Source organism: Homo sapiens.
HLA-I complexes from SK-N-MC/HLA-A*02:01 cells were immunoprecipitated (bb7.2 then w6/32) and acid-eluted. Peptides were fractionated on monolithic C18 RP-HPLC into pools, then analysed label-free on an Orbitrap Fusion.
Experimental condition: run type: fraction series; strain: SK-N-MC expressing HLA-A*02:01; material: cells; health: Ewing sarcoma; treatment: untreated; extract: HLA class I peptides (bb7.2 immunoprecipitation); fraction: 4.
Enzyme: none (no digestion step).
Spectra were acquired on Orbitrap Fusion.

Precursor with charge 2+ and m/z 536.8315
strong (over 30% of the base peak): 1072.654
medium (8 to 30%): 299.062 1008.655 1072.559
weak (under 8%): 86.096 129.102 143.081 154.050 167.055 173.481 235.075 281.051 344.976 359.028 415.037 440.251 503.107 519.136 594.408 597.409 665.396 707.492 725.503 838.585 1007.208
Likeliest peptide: SM(+15.99)LKRPVLL, 0.90
Monoisotopic mass: 1071.6474 Da
Backbone bonds with an ion: 3 of 8
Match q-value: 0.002
Protein: STEAP1 protein (STEAP1, Q9UHE8)
Protein positions: 36-44
Fragment assignments: [(597.41, "y5"), (725.50, "y6"), (838.59, "y7"), (235.08, "b2"), (1072.65, "p"), (86.10, "imm L/I")]